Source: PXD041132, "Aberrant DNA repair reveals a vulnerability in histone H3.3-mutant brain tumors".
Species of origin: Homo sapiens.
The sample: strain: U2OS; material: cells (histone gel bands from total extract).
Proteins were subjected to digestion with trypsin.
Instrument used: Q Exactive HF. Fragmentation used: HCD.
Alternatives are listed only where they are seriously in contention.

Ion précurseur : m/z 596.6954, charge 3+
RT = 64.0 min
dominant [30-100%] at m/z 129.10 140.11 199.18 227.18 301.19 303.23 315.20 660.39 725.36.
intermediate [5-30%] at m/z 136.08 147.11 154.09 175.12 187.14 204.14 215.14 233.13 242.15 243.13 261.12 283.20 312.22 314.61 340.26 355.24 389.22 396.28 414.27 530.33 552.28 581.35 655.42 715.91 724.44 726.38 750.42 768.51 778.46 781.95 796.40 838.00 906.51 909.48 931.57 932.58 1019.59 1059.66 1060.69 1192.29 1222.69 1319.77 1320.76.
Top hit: ILLEPYKYLLQLPGK
Match confidence: confident
Modifications: none | Precursor mass error: +2.6 ppm | Explained intensity: 60% | Protein: Geranylgeranyl pyrophosphate synthase (GGPS1, O95749) | Location: 11-25 | Residues the ladder does not order: P5-Y6, L10-Q11
Assigned peaks:
- y1-H2O, 129.10
- Imm-Y, 136.08
- y1, 147.11
- a2, 199.18
- y2, 204.14
- int(LE-CO), 215.14
- b2, 227.18
- int(PY-CO), 233.13
- int(LQ), 242.15
- int(LE), 243.13
- int(PY), 261.12
- y3, 301.19
- b3, 340.26
- int(PYK), 389.22
- y4, 414.27
- y9²⁺, 530.33
- int(PYKY), 552.28
- y6, 655.42
- y11²⁺, 660.39
- y12-H2O²⁺, 715.91
- y7, 768.51
- int(PYKYLL), 778.46
- y14²⁺, 838.00
- y8, 931.57
- y9, 1059.66
- y11, 1319.77